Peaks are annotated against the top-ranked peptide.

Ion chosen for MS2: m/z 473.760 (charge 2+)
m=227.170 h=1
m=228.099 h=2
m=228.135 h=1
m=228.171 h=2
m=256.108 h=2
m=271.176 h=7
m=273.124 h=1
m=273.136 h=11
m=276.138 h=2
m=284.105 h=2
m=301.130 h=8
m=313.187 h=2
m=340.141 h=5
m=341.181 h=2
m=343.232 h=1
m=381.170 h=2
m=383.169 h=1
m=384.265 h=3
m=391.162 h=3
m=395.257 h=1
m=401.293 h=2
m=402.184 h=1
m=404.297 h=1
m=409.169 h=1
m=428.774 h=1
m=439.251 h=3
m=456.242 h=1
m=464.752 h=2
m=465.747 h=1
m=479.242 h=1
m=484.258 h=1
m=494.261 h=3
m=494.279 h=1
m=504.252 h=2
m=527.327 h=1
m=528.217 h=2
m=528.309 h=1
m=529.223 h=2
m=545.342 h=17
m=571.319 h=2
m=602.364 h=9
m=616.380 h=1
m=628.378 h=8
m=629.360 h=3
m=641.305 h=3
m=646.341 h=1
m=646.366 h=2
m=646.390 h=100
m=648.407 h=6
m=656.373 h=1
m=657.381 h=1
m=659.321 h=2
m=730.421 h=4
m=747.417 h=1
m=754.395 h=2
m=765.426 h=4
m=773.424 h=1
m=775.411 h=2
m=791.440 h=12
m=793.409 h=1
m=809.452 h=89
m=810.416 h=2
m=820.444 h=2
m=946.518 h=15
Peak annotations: 401.293 = y3 +ILR; 545.342 = y5 +GS; 646.390 = y6 +T; 809.452 = y7 +Y; 301.130 = b2 +HY; 402.184 = b3 +T; 659.321 = b6 +GSI; 271.176 = y2-NH3; 384.265 = y3-NH3; 527.327 = y5-H2O; 528.309 = y5-NH3; 628.378 = y6-H2O; 629.360 = y6-NH3; 791.440 = y7-H2O; 528.217 = b5-H2O; 641.305 = b6-H2O; 754.395 = b7-H2O; 273.136 = a2; 464.752 = precursor-H2O²⁺; 946.518 = precursor
Best candidate: HYTGSILR
Posterior probability: 99%
Elemental formula: C42H67N13O12; Theoretical neutral mass: 945.5032 Da; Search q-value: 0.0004; Observed mass: 945.505 Da

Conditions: Biological source: Adineta vaga. Bdelloid rotifer Adineta vaga was exposed to X-ray radiation and its soluble proteome was compared with non-irradiated animals at several times after irradiation. The aim was to find proteins induced by ionizing radiation, such as a horizontally acquired DNA ligase. Conditions of this sample: material: whole animal soluble protein extract. Protease used: trypsin. Tandem mass spectra were obtained on timsTOF Pro.